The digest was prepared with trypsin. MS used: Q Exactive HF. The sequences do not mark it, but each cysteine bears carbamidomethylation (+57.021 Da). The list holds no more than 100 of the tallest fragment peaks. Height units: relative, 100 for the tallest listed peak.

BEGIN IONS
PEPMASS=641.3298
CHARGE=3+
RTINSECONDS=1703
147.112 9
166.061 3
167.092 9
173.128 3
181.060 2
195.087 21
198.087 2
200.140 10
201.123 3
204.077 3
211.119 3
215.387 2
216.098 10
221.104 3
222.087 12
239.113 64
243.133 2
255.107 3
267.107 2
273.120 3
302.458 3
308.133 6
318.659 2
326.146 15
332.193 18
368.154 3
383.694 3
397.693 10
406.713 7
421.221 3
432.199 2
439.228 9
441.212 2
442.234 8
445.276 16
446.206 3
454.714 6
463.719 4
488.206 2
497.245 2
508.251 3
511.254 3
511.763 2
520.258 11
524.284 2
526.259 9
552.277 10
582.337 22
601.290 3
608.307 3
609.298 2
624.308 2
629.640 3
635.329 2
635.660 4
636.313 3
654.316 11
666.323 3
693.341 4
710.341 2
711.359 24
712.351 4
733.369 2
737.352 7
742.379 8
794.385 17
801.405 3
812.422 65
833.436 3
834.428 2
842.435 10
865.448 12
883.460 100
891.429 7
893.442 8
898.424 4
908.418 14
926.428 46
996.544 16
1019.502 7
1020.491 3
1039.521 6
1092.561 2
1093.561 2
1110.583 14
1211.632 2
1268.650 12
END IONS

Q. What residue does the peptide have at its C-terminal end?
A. Lysine, i.e. K.

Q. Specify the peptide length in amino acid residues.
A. 18 amino acid residues.

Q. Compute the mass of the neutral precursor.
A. In daltons, 1920.968, from (m/z − 1.00728) × 3.

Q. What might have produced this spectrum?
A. THSLSQGTNIATEHLGQK (confidence 99%)

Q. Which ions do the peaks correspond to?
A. 147.112 y1 +K, 332.193 y3 +GQ, 445.276 y4 +L, 582.337 y5 +H, 812.422 y7 +TE, 406.713 y7(2+), 883.460 y8 +A, 442.234 y8(2+), 996.544 y9 +I, 1110.583 y10 +N, 1211.632 y11 +T, 1268.650 y12 +G, 742.379 y14(2+) +SQ, 842.435 y16(2+) +SL, 239.113 b2 +TH, 326.146 b3 +S, 439.228 b4 +L, 526.259 b5 +S, 654.316 b6 +Q, 926.428 b9 +GTN, 463.719 b9(2+), 1039.521 b10 +I, 520.258 b10(2+), 865.448 y8-H2O, 1093.561 y10-NH3, 733.369 y14-H2O(2+), 833.436 y16-H2O(2+), 221.104 b2-H2O, 308.133 b3-H2O, 421.221 b4-H2O, 508.251 b5-H2O, 636.313 b6-H2O, 318.659 b6-H2O(2+), 794.385 b8-H2O, 397.693 b8-H2O(2+), 908.418 b9-H2O, 454.714 b9-H2O(2+), 511.254 b10-H2O(2+), 211.119 a2, 635.329 prec-H2O(3+), 635.660 prec-NH3(3+), 173.128 int(SL-CO), 198.087 int(SQ-H2O), 201.123 int(SL), 216.098 int(SQ), 255.107 int(SQG-H2O), 267.107 int(EH), 273.120 int(SQG), 368.154 int(TEH)

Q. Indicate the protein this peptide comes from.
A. Titin (A0A7M7QQV0), residues 4213 to 4230 (not unique: other genes encoding it, 8).

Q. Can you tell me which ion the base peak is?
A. Identity of m/z 883.460: y8 - the last 8 residues (ATEHLGQK), charge 1+.

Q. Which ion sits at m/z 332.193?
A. At m/z 332.193: y3, corresponding to the last 3 residues (GQK), charge 1+.